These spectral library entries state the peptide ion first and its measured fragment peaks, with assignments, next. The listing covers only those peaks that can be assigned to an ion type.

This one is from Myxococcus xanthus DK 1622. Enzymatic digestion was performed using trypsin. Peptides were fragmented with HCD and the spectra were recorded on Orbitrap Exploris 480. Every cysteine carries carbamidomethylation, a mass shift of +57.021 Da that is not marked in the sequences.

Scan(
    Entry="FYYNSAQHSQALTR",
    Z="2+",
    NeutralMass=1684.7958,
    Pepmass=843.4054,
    data={276.168: (15, "y2"), 283.144: (54, "a2"), 311.139: (53, "b2"), 389.252: (12, "y3"), 460.289: (15, "y4"), 474.203: (9, "b3"), 549.786: (19, "y10++"), 588.349: (14, "y5"), 598.300: (11, "y11-NH3++"), 606.808: (38, "y11++"), 675.382: (48, "y6"), 679.833: (17, "y12-NH3++"), 688.341: (100, "y12++"), 761.364: (10, "y13-NH3++"), 769.874: (45, "y13++"), 812.439: (76, "y7"), 834.899: (86, "precursor-NH3++"), 940.499: (57, "y8"), 1011.538: (39, "y9"), 1098.571: (36, "y10"), 1212.606: (46, "y11"), 1358.662: (8, "y12-NH3"), 1375.684: (45, "y12")}
)
Assignment confidence: almost certain, 99%

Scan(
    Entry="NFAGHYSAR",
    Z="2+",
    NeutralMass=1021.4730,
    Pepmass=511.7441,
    data={262.119: (32, "b2"), 266.125: (8, "internal AGH"), 316.130: (5, "b3-NH3"), 317.158: (21, "y5++"), 333.154: (11, "b3"), 345.671: (14, "y6++"), 381.187: (33, "y7++"), 454.724: (19, "y8++"), 479.231: (5, "y4-NH3"), 496.250: (37, "y4"), 503.229: (21, "precursor-NH3++"), 633.318: (18, "y5"), 690.333: (74, "y6"), 761.369: (100, "y7")}
)
Assignment confidence: almost certain, 99%

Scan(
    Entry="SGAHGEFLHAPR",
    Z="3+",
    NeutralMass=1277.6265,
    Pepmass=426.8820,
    data={272.172: (40, "y2"), 343.209: (100, "y3"), 355.186: (73, "y9+++"), 378.867: (18, "y10+++"), 397.873: (31, "y11+++"), 463.745: (47, "y8++"), 468.726: (12, "b9++"), 480.268: (95, "y4"), 532.277: (49, "y9++"), 539.216: (23, "b6"), 686.289: (60, "b7"), 799.382: (33, "b8"), 926.482: (14, "y8")}
)
Assignment confidence: almost certain, 99%